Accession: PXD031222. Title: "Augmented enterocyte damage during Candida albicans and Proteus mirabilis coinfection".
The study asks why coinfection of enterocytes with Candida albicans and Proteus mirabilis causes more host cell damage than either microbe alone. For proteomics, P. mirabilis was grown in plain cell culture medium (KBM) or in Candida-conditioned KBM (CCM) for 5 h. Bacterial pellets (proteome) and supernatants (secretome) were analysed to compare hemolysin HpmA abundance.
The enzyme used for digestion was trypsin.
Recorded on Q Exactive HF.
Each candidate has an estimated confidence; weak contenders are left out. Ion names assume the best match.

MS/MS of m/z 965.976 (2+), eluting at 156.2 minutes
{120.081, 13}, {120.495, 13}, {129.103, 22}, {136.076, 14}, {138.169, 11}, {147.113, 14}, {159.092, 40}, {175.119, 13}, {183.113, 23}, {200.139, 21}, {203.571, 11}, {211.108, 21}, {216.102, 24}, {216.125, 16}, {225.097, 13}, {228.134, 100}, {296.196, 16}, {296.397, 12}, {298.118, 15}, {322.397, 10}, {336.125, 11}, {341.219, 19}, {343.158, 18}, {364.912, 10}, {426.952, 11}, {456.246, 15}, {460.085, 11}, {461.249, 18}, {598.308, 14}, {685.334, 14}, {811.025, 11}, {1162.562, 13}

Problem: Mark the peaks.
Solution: {"y1": 147.113, "y3": 461.249, "y4": 598.308, "y5": 685.334, "b2": 228.134, "b3": 341.219, "b4": 456.246, "y1-H2O": 129.103, "b2-NH3": 211.108, "a2": 200.139, "int SH": 225.097, "int NLD": 343.158, "Imm-F": 120.081, "Imm-W": 159.092}

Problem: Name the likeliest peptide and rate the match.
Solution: LNLDWQSFLESHWQK
Posterior probability: 99%